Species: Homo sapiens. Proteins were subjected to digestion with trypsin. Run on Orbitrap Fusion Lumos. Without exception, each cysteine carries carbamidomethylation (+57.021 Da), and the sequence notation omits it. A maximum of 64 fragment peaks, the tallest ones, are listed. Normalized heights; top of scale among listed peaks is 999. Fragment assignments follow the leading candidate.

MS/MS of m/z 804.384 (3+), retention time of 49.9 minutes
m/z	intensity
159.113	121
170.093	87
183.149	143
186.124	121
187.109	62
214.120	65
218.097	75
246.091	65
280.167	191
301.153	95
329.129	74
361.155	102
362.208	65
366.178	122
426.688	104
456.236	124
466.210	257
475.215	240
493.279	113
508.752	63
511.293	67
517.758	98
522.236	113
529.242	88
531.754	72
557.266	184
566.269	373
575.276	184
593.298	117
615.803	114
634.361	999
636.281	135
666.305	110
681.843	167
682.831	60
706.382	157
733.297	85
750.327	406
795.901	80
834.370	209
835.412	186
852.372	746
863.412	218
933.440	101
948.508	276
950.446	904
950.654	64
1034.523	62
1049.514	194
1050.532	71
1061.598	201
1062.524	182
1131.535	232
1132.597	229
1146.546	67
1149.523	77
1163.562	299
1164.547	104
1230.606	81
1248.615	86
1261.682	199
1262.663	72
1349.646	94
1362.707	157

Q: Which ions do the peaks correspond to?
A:
159.113 → internal SV-CO
186.124 → internal VN-CO
187.109 → internal SV
214.120 → internal VN
301.153 → internal SVN
362.208 → y3
366.178 → b3
426.688 → b7++
466.210 → b8-H2O++
475.215 → b8++
511.293 → internal PISVN
522.236 → y4
529.242 → b4
531.754 → b9++
566.269 → b10-H2O++
575.276 → b10++
615.803 → b11-H2O++
636.281 → y5
666.305 → b5
733.297 → y6-NH3
750.327 → y6
834.370 → b7-H2O
852.372 → b7
863.412 → y7
933.440 → y17-NH3++
950.446 → y8
1049.514 → y9
1062.524 → b9
1131.535 → b10-H2O
1146.546 → y10-NH3
1149.523 → b10
1163.562 → y10
1230.606 → b11-H2O
1248.615 → b11
1349.646 → y12

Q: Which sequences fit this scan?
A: EVHYHGEPISVNVSINNCTNK
Match confidence: almost certain, 99%
Close rivals: none
Probable co-eluting peptide: NMTEALLELHGHSR [z=2] - b2 246.091, y4 456.236, y5 593.298, y6 706.382, y8 948.508, y9 1061.598, y11 1261.682